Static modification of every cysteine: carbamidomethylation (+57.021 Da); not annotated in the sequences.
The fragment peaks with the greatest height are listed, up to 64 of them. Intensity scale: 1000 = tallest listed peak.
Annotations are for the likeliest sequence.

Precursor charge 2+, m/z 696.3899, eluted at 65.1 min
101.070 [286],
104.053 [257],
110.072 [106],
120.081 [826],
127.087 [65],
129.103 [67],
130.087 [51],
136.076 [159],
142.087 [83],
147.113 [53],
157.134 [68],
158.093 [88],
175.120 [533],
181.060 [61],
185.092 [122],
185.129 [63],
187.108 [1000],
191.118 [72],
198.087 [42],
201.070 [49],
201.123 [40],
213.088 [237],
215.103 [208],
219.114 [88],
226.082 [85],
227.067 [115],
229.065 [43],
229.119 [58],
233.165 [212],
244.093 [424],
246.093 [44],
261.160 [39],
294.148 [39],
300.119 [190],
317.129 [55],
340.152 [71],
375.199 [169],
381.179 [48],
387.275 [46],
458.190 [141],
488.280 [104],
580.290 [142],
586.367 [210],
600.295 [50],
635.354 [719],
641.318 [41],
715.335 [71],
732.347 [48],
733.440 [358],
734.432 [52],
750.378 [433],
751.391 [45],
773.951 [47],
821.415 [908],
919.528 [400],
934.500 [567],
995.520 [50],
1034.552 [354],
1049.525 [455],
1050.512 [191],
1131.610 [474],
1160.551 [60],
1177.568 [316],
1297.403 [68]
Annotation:
mz,ion
175.120,y1 +R
387.275,y3 +IV
586.367,y5 +AQ
733.440,y6 +F
919.528,y8 +SV
1034.552,y9 +D
1131.610,y10 +P
261.160,b2 +IF
158.093,y1-17
641.318,b6-18
233.165,a2
300.119,internal PDS
101.070,Imm-Q
120.081,Imm-F
Possible sequences: {"IFPDSVFAQIVR": "near certain"}
Mods: none; Precursor mass error: +3.1 ppm; Share of listed intensity explained: 32%; Cleavages seen: 7 of 11; Protein match: 4Fe4S-binding SPASM domain-containing protein (TPE_2227, S6A4R7); Order not fixed by the main ion series: I1-F2, S5-V6, A8-Q9, I10-V11

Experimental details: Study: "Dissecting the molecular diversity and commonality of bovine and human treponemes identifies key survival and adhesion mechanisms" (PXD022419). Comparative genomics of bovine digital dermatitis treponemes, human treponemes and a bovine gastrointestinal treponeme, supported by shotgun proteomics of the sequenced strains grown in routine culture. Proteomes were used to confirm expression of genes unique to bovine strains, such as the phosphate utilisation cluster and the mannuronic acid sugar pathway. Recorded for this sample: organism: Treponema pedis; material: cell pellet. The digesting enzyme was trypsin. The mass spectrometer was Q Exactive.